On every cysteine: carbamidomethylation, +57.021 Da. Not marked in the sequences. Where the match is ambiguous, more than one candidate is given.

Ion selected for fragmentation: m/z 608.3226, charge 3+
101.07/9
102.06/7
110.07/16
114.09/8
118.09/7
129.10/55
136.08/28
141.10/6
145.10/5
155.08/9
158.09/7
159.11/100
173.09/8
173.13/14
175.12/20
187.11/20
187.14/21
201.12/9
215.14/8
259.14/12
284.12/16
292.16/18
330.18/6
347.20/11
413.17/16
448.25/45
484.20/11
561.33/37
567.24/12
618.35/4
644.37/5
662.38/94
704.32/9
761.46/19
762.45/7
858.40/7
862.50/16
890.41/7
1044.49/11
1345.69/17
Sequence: SVYKPGEEATVTLTATR (99%)
Modified residues: none
Error: -0.7 ppm
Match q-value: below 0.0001
Protein match: Alpha-2-macroglobulin domain-containing protein (HMPREF9195_01660, A0AA87NR55)
Residues: 1190-1206
Neutral mass: 1821.946 Da
Residues whose order the peaks leave open: S1-V2, Y3-K4, P5-E8, A15-T16
What each peak is: {"a2": 159.11, "y6": 662.38, "y4": 448.25, "y5": 561.33, "imm(Y)": 136.08, "internal TL-CO": 187.14, "y1": 175.12, "b2": 187.11, "y7": 761.46, "internal YK": 292.16, "y13": 1345.69, "internal PGEE": 413.17, "internal PGE": 284.12, "y8": 862.50, "internal TV-CO": 173.13, "y2-NH3": 259.14, "y3": 347.20, "b10-H2O": 1044.49, "internal PGEEA": 484.20, "internal PG": 155.08, "internal TV": 201.12, "internal AT": 173.09, "internal TL": 215.14, "b8": 890.41, "imm(E)": 102.06, "y1-NH3": 158.09, "y3-NH3": 330.18, "y6-H2O": 644.37, "internal AT-CO": 145.10}

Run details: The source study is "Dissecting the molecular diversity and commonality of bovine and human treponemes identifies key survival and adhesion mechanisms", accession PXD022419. Sample details: material: cell pellet. The proteins were cleaved with trypsin. Instrument used: Q Exactive.